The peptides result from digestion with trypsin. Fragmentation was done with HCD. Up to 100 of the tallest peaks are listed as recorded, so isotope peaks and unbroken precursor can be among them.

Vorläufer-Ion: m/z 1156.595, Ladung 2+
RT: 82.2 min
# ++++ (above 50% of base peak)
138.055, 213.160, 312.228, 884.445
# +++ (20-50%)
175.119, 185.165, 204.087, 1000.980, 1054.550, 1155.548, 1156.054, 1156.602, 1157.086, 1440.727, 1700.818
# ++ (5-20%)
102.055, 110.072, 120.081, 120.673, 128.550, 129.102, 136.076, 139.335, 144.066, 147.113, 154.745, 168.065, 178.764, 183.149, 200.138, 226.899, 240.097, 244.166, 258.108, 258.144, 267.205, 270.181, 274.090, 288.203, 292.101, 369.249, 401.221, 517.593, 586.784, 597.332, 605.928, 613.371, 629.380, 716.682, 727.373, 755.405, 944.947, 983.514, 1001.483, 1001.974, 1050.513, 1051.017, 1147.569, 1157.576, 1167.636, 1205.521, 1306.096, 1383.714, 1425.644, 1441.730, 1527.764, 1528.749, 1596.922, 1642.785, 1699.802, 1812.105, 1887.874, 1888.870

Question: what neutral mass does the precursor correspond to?
It is 2311.175 Da, since (m/z − 1.00728) × 2 gives that value.

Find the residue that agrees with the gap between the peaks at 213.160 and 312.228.
The gap equals 99.068 and corresponds to valine (V), which has a residue mass of 99.068.

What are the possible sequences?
{"VLVIGMGN[Deamidated]SGTDIAVEASHLAEK": 0.99}

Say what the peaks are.
  102.06 imm. E
  110.07 imm. H
  129.10 y1-H2O+
  147.11 y1+
  185.17 a2+
  213.16 b2+
  258.14 y2-H2O+
  270.18 internal VIG
  312.23 b3+
  401.22 internal VIGM
  597.33 y5+
  613.37 b6+
  755.41 y7+
  884.45 y8+
  983.51 y9+
  1000.98 y20++
  1001.48 y20++ M+1
  1050.51 y21++
  1051.02 y21++ M+1
  1054.55 y10+
  1167.64 y11+
  1383.71 y13+
  1440.73 y14+
  1441.73 y14+ M+1
  1527.76 y15+
  1642.79 y16+
  1699.80 y17+
  1887.87 y19+
  1888.87 y19+ M+1

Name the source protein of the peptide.
Flavin-containing monooxygenase 1 (FMO1, Q01740), residues 187 to 209.

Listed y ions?
y1, y5, y7, y8, y9, y10, y11, y13, y14, y15, y16, y17, y19, y20 and y21.